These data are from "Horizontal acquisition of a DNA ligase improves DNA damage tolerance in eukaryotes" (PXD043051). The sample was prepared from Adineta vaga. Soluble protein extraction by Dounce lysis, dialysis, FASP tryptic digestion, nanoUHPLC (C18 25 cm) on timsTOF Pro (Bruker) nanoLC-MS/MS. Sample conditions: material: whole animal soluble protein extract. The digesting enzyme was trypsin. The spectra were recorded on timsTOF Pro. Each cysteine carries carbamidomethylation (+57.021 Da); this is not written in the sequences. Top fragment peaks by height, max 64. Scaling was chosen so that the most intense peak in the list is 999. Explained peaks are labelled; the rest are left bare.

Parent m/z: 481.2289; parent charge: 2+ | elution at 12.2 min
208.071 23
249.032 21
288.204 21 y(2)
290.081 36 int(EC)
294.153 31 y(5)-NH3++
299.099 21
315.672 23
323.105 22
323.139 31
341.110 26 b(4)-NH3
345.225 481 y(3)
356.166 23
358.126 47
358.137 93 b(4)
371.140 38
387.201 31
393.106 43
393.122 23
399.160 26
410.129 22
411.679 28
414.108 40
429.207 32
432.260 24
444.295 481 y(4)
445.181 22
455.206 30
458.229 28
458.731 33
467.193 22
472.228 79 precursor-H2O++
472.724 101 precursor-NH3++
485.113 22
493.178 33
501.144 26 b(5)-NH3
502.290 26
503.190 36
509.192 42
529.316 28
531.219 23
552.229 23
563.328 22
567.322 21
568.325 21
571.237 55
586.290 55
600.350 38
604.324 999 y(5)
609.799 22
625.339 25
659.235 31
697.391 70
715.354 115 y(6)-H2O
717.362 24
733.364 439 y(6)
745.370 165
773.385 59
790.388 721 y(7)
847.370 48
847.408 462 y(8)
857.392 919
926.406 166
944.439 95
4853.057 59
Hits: {"NGGECVGLR": "99%"}
Modified residues: only the fixed ones | Elemental formula: C37H64N14O14S | Calculated monoisotopic mass: 960.4447 Da | Error: -1.5 ppm | Cleavages seen: 7 of 8 | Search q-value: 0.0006 | Stretches of unproven order: L8-R9